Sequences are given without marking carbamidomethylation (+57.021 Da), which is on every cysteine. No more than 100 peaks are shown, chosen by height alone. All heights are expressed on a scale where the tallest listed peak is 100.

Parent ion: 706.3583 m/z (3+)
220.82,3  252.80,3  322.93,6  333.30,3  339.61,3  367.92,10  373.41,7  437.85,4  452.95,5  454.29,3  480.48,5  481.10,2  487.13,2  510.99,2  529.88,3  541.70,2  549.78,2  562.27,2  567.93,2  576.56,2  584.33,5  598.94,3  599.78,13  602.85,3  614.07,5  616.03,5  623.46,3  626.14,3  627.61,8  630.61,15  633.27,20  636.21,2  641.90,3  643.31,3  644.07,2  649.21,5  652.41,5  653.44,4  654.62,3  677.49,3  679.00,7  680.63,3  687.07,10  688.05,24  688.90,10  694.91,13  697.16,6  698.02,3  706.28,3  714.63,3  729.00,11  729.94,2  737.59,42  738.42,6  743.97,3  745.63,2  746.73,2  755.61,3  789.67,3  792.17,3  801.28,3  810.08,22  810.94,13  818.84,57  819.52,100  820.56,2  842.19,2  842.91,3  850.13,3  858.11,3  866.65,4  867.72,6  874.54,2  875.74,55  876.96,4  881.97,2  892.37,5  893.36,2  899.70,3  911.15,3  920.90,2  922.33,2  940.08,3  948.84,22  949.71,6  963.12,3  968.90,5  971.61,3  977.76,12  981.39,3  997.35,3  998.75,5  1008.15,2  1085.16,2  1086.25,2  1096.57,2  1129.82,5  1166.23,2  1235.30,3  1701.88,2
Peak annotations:
220.82 b2
367.92 b3
481.10 b4
626.14 b5-H2O
630.61 y11++
633.27 y16+++
687.07 b11++
688.05 y6 or y12++
729.00 y13-NH3++
737.59 y13++
810.08 y14-H2O++ or y14-NH3++
818.84 y14++
858.11 b7
875.74 y15++
948.84 y16++
977.76 y17++
997.35 b8-NH3
Matches:
1. YGFIYVDRDNEGNGTLKR 0.99
Molecular formula: C93H141N27O30 | Mass error: +9.1 ppm | Explained intensity: 43% | From protein: 6-phospho-beta-glucosidase (C8U37_104112, A0A2T5INR2) | Position in protein: 437-454 | Protein's organism: Trichococcus patagoniensis

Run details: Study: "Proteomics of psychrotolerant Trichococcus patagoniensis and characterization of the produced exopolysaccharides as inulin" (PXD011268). This one is from Trichococcus patagoniensis. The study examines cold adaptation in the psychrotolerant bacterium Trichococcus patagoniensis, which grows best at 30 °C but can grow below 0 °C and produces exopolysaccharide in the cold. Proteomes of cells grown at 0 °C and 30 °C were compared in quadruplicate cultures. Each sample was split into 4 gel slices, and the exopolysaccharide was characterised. Sample details: strain: DSM 18806T; material: cells; treatment: growth at 0 °C; extract: French press lysate, in-gel tryptic digest; fraction: gel slice c. Protease used: trypsin. How were the spectra acquired? On LTQ Orbitrap, using CID. Fragment m/z values are accurate only to about 0.5.